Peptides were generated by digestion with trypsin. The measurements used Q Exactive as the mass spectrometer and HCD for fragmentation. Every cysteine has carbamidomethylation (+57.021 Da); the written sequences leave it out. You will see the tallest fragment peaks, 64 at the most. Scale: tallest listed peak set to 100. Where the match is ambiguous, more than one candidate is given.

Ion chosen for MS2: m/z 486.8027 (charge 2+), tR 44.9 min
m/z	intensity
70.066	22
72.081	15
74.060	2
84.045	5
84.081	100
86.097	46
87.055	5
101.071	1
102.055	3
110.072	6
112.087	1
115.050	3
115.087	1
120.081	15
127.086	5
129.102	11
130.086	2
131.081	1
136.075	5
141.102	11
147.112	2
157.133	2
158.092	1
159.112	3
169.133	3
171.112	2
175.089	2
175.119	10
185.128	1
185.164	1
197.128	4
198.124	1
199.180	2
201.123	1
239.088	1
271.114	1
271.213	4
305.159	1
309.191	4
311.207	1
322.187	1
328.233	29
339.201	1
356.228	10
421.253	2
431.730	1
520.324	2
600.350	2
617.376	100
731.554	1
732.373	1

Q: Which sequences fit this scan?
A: K(+114.04)IPVVFR [near certain]

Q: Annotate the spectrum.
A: y1 at 175.119, y2 at 322.187, y3 at 421.253, y4 at 520.324, y5 at 617.376, y5(2+) at 309.191, b2 at 356.228, y1-NH3 at 158.092, y2-NH3 at 305.159, y5-NH3 at 600.350, b2-NH3 at 339.201, a2 at 328.233, int. PV-CO at 169.133, int. PV at 197.128, imm(P) at 70.066, imm(V) at 72.081, imm(L/I) at 86.097, imm(R-NH3) at 112.087, imm(F) at 120.081